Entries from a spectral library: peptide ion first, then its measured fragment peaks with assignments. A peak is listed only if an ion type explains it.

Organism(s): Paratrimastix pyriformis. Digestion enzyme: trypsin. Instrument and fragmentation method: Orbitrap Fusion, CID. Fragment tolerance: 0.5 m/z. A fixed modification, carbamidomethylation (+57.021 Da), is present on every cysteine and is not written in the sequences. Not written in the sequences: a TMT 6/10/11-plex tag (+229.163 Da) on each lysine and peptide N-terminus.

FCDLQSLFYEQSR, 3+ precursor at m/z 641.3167
```
262.2 [0.071] = y(2)
383.4 [0.099] = b(4) 2+
390.2 [0.107] = y(3)
391.4 [0.029] = y(3) iso1
415.4 [0.114] = y(6) 2+
447.5 [0.131] = b(5) 2+
481.8 [0.288] = b(6)-H2O 2+
490.9 [0.222] = b(6) 2+
515.4 [0.105] = y(8) 2+
519.2 [0.236] = y(4)
520.3 [0.057] = y(4) iso1
537.2 [0.032] = b(2)
538.5 [1.000] = b(7)-H2O 2+
547.5 [0.376] = b(7) 2+
621.0 [0.693] = b(8) 2+
652.3 [0.127] = b(3)
653.3 [0.037] = b(3) iso1
664.3 [0.024] = y(5)-H2O
665.3 [0.034] = y(5)-NH3
682.3 [0.473] = y(5)
683.3 [0.181] = y(5) iso1
702.8 [0.210] = b(9) 2+
765.4 [0.107] = b(4)
811.4 [0.033] = y(6)-H2O
829.4 [0.571] = y(6)
874.7 [0.112] = b(12) 2+
893.5 [0.090] = b(5)
894.6 [0.054] = b(5) iso1
942.5 [0.051] = y(7)
943.5 [0.036] = y(7) iso1
980.4 [0.071] = b(6)
981.5 [0.034] = b(6) iso1
1029.6 [0.072] = y(8)
1093.6 [0.080] = b(7)
1094.6 [0.050] = b(7) iso1
```
Match confidence: 0.99

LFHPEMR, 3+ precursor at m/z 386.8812
```
110.1 [0.045] = imm H
266.7 [1.000] = y(4) 2+
306.3 [0.195] = y(2)
314.3 [0.275] = b(3) 2+
335.3 [0.043] = y(5) 2+
343.3 [0.037] = b(1)
427.2 [0.081] = b(5) 2+
435.3 [0.139] = y(3)
436.2 [0.012] = y(3) iso1
490.3 [0.525] = b(2)
491.4 [0.055] = b(2) iso1
492.8 [0.022] = b(6) 2+
532.4 [0.649] = y(4)
627.4 [0.410] = b(3)
669.4 [0.030] = y(5)
```
Match confidence: 0.99